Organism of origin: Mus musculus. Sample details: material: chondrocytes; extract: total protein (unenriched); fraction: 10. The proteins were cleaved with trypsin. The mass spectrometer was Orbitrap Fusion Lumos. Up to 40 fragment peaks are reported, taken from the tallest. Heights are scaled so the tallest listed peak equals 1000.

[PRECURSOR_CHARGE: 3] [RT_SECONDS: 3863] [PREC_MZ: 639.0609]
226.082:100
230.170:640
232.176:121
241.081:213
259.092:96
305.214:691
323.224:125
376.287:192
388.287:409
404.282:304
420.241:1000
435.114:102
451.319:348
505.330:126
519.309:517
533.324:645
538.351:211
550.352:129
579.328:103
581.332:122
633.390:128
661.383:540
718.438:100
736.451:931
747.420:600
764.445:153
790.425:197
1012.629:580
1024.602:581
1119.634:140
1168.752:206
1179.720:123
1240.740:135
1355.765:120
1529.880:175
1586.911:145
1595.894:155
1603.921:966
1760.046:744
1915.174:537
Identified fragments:
y(1): 451.32
y(2): 538.35
y(4): 736.45
y(5): 1168.75
b(1): 404.28
b(2): 519.31
b(4): 747.42
b(5): 1179.72
y(4)-H2O: 718.44
a(1): 376.29
parent-NH3^3+: 633.39
parent: 1915.17
tag ion: 305.21
Likeliest peptide: (tmtpro)-VDLDK(tmtpro)PTSK(tmtpro)
Certainty: 99%
Molecular formula: C67[13C]21H150N14[15N]6O25 | Monoisotopic mass: 1914.1608 Da | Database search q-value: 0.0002 | Measured neutral mass: 1914.161 Da